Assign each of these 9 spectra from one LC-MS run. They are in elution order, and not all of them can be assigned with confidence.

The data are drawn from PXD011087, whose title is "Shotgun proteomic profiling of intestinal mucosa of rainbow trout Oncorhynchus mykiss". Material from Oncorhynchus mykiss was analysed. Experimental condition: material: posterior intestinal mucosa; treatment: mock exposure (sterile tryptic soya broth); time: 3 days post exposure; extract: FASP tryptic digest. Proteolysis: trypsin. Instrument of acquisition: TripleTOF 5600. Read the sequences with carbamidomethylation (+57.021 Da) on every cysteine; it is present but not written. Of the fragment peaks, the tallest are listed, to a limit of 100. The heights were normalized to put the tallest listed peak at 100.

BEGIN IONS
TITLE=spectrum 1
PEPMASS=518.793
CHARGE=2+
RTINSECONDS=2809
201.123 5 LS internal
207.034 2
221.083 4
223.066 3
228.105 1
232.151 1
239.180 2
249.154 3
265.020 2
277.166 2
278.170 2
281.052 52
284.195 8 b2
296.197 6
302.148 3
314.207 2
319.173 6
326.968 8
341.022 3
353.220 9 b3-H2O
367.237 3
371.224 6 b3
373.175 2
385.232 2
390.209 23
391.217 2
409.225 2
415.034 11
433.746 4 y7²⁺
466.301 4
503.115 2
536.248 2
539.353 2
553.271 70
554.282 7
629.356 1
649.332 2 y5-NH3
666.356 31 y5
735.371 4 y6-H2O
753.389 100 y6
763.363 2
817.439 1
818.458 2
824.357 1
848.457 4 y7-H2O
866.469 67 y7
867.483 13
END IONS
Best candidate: [+42.0106]-KLSRAEYK 0.70; else other 0.30

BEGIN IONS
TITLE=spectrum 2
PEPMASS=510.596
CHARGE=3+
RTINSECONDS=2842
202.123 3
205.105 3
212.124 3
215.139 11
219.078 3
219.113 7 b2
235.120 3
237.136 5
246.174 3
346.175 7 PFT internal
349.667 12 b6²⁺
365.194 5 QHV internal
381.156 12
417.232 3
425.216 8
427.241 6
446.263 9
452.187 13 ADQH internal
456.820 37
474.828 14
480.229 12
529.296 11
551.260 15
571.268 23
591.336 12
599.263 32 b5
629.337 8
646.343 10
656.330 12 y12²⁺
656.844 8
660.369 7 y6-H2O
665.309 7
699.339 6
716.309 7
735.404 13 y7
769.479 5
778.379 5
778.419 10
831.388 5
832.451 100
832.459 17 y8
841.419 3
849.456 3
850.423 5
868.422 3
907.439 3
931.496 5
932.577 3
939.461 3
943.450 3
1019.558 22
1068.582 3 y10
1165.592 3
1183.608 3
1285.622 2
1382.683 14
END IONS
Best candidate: FADQHVPGSPFTVK 0.90
Calculated monoisotopic mass: 1528.7674 Da
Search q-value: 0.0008

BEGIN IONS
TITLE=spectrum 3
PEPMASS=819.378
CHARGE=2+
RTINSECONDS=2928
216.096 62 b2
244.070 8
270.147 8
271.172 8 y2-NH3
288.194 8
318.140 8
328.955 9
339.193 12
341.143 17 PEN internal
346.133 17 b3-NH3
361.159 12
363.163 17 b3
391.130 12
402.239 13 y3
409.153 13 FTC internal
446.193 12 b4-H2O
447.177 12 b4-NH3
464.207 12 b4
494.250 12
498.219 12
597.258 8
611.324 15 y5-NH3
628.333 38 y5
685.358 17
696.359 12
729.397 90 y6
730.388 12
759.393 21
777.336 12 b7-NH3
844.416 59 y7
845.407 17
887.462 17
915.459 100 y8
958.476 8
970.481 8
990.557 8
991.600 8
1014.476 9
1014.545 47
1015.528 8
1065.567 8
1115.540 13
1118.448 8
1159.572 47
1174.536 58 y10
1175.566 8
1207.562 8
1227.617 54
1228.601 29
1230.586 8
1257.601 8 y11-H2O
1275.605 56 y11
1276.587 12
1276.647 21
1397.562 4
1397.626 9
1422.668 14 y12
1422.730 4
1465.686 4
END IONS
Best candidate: TNFTCVADTPENLR 0.99
Calculated monoisotopic mass: 1636.7515 Da
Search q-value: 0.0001

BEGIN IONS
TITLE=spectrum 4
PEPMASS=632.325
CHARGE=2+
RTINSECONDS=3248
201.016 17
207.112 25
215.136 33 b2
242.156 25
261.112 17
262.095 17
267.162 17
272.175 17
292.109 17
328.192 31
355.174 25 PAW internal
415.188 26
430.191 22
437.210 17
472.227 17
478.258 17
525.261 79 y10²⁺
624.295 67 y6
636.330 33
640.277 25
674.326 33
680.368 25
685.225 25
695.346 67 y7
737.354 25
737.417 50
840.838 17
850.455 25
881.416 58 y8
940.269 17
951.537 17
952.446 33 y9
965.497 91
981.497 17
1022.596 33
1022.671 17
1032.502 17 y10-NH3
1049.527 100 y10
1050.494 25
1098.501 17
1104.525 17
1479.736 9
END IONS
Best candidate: TIPAWATMSASK 0.90
Calculated monoisotopic mass: 1262.6329 Da
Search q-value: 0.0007

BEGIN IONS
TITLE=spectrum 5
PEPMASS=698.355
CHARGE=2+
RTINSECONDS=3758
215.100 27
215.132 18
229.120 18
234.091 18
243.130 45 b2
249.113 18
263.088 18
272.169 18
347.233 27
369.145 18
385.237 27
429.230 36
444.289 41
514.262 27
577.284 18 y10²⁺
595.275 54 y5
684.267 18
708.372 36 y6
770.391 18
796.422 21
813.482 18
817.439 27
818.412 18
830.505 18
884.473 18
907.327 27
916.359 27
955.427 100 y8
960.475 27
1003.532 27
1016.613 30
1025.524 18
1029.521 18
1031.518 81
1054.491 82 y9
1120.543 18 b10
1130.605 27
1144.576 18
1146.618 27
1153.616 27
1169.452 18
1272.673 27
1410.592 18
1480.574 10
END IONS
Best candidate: ELVVSCLGFDTR 0.90
Calculated monoisotopic mass: 1394.6864 Da
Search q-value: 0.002

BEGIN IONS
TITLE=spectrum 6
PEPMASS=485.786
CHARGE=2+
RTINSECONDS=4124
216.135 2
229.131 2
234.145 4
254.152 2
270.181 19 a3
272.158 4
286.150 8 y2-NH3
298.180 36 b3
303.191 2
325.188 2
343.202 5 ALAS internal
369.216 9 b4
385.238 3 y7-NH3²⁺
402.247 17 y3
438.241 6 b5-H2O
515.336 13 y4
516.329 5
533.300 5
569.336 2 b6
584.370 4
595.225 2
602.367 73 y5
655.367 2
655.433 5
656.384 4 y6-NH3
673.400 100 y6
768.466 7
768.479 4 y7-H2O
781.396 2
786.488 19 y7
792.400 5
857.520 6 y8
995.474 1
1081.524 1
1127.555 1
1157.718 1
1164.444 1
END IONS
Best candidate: [+42.0106]-AALASLVQR 0.99
Calculated monoisotopic mass: 969.5607 Da
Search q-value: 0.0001

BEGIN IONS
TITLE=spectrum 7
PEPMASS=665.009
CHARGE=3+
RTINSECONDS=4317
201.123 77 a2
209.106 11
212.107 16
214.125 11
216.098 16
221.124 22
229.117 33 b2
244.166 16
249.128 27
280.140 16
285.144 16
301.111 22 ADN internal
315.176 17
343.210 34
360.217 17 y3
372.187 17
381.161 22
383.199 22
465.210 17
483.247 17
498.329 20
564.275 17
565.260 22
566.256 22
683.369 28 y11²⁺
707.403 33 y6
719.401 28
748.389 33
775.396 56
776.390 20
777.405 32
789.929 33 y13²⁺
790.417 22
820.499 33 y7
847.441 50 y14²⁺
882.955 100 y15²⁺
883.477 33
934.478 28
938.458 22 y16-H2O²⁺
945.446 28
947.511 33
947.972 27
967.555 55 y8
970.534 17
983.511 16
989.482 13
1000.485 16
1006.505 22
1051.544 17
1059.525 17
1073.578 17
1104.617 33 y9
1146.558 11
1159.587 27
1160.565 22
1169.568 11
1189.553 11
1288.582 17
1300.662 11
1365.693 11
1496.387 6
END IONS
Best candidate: VEADNVNFHFITFVNVK 0.99
Calculated monoisotopic mass: 1992.0105 Da
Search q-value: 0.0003

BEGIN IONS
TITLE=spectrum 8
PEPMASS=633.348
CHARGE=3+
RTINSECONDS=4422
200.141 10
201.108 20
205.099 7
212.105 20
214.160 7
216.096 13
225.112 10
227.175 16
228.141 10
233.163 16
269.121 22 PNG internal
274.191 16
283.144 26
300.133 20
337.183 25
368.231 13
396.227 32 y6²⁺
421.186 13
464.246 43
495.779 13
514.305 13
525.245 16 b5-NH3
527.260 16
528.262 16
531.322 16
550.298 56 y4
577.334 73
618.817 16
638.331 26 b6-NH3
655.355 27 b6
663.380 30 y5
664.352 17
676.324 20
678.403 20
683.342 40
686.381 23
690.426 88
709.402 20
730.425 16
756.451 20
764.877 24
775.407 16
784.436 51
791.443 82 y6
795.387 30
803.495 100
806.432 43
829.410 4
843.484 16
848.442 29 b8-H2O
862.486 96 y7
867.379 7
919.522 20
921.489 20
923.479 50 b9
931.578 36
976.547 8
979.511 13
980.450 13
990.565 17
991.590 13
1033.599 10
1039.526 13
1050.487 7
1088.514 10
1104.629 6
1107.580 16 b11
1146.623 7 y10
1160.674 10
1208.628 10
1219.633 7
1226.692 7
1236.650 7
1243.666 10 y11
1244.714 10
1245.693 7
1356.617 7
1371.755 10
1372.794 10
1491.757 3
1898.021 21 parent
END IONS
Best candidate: KMPANIPNGIAQLFLDR 0.90
Calculated monoisotopic mass: 1897.0244 Da
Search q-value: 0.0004

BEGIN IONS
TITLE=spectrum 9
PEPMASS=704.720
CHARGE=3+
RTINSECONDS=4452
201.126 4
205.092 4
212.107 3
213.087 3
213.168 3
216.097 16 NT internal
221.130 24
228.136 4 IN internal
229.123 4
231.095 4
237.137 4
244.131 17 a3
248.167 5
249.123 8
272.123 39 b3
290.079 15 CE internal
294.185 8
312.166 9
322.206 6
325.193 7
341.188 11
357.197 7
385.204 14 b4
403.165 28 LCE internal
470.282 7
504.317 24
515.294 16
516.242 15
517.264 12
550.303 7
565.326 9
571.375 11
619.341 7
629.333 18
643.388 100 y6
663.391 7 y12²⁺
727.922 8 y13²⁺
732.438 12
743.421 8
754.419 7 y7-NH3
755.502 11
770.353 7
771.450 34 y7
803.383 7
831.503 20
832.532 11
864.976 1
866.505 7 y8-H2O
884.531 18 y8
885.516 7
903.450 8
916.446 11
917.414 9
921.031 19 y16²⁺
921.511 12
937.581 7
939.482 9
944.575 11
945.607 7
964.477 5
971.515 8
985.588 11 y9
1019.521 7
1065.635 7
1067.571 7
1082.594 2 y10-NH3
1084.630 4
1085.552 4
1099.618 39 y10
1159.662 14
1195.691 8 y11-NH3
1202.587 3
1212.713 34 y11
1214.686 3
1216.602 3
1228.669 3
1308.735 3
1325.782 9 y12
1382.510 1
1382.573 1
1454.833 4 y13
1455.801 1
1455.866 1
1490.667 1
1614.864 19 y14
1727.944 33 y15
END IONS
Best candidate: DGVILCELINTLQPGSVRK 0.99
Calculated monoisotopic mass: 2111.1409 Da
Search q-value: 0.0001